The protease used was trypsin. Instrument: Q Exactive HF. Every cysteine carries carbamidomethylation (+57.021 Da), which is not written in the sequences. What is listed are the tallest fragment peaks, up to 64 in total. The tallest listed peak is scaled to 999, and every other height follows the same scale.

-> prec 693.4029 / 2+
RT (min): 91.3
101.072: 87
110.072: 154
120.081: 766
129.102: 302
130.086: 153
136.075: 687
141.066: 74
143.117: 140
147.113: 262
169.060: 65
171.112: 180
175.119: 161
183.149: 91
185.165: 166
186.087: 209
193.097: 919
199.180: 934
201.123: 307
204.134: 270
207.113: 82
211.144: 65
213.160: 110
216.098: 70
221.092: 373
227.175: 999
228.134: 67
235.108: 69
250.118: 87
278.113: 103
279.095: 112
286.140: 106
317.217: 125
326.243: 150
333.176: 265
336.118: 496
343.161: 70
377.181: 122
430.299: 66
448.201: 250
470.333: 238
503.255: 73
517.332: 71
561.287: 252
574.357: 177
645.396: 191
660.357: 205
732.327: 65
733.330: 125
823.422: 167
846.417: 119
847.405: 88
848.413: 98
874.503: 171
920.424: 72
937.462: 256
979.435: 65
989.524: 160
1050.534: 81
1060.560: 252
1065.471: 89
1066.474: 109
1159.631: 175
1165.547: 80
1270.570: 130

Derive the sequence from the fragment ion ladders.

Since the precursor at m/z 693.4029 has charge 2+, its neutral mass is 1384.791 Da.

Reading from the C-terminal end, the y series starts at water plus a proton (19.018):
y1 147.113: +128.095 = K
y2 204.134: +57.021 = G
y3 317.217: +113.083 = L/I
y4 430.299: +113.082 = L/I
y5 517.332: +87.033 = S
y6 574.357: +57.025 = G
y7 645.396: +71.039 = A
y9 874.503: +229.107 = possibly Q + T
y10 989.524: +115.021 = D
y11 1060.560: +71.036 = A
y12 1159.631: +99.071 = V
Going from the last y ion to the whole peptide (MH+): 226.17 = perhaps L/I + L/I

The b ladder begins at 1.007 (a proton) and is read from the N-terminus:
b2 227.175: +226.168 = perhaps L/I + L/I
b3 326.243: +99.068 = V

What the steps support is <226.168>VAD<229.107>AGSLLGK; they leave the rest open. Mass does not tell L from I, so L stands for either.

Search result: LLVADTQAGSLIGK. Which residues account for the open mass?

226.168 = LL (calculated 226.168)
229.107 = TQ (calculated 229.106)
Total: 1384.793 Da calculated, 1384.791 Da from the precursor.

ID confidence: very strong
Labelled peaks: 101.072 = imm. Q; 129.102 = y1-H2O; 130.086 = y1-NH3; 147.113 = y1; 199.180 = a2; 204.134 = y2; 216.098 = AGS internal; 227.175 = b2; 286.140 = VAD internal; 317.217 = y3; 326.243 = b3; 430.299 = y4; 517.332 = y5; 574.357 = y6; 645.396 = y7; 874.503 = y9; 989.524 = y10; 1060.560 = y11; 1159.631 = y12